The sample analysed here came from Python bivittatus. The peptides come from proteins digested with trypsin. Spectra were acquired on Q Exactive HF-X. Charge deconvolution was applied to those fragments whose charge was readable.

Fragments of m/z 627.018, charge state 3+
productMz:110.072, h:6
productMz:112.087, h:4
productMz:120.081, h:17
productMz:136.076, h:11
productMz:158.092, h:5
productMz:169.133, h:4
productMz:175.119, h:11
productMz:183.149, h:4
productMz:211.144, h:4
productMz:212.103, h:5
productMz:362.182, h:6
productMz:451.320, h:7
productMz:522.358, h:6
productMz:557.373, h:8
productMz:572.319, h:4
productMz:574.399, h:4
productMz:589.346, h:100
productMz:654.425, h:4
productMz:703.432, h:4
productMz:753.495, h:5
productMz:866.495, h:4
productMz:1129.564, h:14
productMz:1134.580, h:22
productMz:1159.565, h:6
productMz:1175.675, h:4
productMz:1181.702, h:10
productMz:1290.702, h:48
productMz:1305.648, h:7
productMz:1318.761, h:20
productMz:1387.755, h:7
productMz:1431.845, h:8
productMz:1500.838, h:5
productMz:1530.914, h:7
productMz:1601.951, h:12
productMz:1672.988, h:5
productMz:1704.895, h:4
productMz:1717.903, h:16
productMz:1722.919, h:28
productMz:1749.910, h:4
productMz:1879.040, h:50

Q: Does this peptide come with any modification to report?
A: Yes - a TMTpro tag on the N-terminus.

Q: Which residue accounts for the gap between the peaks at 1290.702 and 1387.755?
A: Subtraction gives 97.053, which matches the residue mass of proline (P) (97.053).

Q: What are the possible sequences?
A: [TMTpro]-IRPVFEEDPLFGR (prob. 99%)

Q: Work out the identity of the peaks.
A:
mz,ion
589.346,y5
1879.040,p
1290.702,b8
120.081,imm. F
175.119,y1
557.373,b2-NH3
1305.648,y11
1387.755,b9
362.182,y3-NH3
158.092,y1-NH3
753.495,b4-NH3
1500.838,b10
574.399,b2
211.144,int. PL
1175.675,b7
112.087,imm. R-NH3
572.319,y5-NH3
654.425,b3-NH3
183.149,int. PL-CO